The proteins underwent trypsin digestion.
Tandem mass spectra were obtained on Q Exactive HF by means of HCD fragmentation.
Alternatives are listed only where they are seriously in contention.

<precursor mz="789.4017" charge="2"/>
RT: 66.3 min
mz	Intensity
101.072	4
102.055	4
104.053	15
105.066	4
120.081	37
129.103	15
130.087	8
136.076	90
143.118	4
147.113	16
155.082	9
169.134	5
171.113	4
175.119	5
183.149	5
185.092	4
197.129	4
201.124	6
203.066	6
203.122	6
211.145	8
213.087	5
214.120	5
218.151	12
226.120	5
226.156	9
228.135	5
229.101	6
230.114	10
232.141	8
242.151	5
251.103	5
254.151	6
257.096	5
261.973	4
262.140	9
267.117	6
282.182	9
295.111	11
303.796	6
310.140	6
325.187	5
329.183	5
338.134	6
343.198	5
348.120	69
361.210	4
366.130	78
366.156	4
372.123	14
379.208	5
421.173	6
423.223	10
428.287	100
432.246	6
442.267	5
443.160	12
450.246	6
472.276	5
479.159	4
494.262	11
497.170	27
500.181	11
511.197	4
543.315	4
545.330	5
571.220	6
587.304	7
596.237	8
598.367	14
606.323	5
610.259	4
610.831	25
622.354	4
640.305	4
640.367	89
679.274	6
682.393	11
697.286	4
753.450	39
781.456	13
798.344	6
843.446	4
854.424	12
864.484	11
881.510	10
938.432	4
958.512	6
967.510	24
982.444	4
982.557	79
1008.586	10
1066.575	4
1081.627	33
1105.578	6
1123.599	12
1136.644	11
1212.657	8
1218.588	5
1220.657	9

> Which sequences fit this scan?
DSYMVTQLPDPLAK
Posterior probability: 99%

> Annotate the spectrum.
imm(Q) (101.072); imm(M) (104.053); y1-H2O (129.103); y1-NH3 (130.087); imm(Y) (136.076); y1 (147.113); int(LP-CO) (183.149); int(PD-CO) (185.092); y2-NH3 (201.124); b2 (203.066); int(LP) (211.145); int(PD) (213.087); y2 (218.151); int(TQ) (230.114); int(QL) (242.151); int(SY) (251.103); int(YM-CO) (267.117); int(PLA) (282.182); int(YM) (295.111); int(PDP) (310.140); int(TQL-H2O) (325.187); int(VTQ) (329.183); a3 (338.134); int(TQL) (343.198); b3-H2O (348.120); b3 (366.130); int(LPDP) (423.223); y4 (428.287); int(VTQL) (442.267); b4-H2O (479.159); int(PDPLA) (494.262); b4 (497.170); y5 (543.315); b5 (596.237); y6-H2O (622.354); y6 (640.367); b6-H2O (679.274); b6 (697.286); y7 (753.450); y8-NH3 (864.484); y8 (881.510); b8 (938.432); y9 (982.557); y10 (1081.627); y11 (1212.657)

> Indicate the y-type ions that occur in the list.
y1, y2, y4, y5, y6, y7, y8, y9, y10 and y11.